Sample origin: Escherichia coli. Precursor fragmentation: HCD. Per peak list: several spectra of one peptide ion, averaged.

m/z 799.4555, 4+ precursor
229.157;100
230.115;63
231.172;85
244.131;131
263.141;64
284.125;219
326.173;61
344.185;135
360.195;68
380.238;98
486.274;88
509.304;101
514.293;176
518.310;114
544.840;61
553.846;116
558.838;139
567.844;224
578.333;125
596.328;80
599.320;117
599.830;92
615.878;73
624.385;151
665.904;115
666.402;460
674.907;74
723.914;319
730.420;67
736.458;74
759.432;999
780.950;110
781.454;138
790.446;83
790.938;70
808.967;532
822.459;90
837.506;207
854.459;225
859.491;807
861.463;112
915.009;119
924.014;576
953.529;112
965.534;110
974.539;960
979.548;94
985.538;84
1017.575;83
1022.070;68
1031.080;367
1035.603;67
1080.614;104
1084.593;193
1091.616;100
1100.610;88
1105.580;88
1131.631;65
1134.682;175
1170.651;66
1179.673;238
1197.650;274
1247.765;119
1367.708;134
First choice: KILLMHTPTVLTETVADTLMALVLSTARR
Reliability: high, 90%
Molecular formula: C141H248N38O41S2; Calculated mass: 3193.7931 Da; Matched intensity: 69%; Cleavages seen: 12 of 28; Protein: Glyoxylate/hydroxypyruvate reductase B (ghrB, P37666)
Identified fragments: 615.878 = y11++ | 666.402 = y12++ | 723.914 = y13++ | 759.432 = y14++ | 808.967 = y15++ | 859.491 = y16++ | 924.014 = y17++ | 974.539 = y18++ | 1031.080 = y19++ | 1080.614 = y20++ | 1179.673 = y22++ | 736.458 = b6 | 837.506 = b7 | 1035.603 = b9 | 518.310 = b9++ | 1134.682 = b10 | 567.844 = b10++ | 1247.765 = b11 | 624.385 = b11++ | 674.907 = b12++ | 915.009 = y17-H2O++ | 965.534 = y18-H2O++ | 1022.070 = y19-H2O++ | 1170.651 = y22-H2O++ | 509.304 = b9-H2O++ | 558.838 = b10-H2O++ | 665.904 = b12-H2O++ | 730.420 = b13-H2O++ | 780.950 = b14-H2O++ | 1131.631 = b21-H2O++ | 326.173 = internal-LTE-H2O | 344.185 = internal-LTE | 781.454 = b14-H2O++ iso1